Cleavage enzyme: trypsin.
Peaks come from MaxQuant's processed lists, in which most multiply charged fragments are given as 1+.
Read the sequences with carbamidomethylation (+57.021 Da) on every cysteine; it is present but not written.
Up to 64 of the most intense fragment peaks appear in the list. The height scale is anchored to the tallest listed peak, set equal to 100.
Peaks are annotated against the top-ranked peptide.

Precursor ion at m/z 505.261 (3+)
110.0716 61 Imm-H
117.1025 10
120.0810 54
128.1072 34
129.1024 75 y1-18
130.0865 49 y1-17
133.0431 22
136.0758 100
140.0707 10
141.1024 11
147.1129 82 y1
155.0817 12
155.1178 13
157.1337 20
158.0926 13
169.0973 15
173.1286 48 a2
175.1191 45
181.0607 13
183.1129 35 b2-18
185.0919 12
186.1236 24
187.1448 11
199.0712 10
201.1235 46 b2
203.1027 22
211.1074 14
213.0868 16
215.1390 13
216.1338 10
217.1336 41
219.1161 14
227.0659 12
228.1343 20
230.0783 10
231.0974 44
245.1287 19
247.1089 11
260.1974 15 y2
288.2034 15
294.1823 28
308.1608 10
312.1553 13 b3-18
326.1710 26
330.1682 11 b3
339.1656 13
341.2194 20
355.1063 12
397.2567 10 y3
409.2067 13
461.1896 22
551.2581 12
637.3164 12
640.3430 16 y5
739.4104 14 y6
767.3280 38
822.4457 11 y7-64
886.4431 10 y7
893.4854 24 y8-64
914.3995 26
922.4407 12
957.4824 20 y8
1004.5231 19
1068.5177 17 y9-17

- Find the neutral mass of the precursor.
  1512.761 Da, i.e. (m/z − 1.00728) × 3.

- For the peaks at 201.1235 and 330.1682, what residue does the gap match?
  The match is glutamate (E): gap 129.0447, residue mass 129.0426.

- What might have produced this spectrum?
  VTEVQAM[Oxidation]VENHLK
Probability: 99%

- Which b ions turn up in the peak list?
  b2 and b3.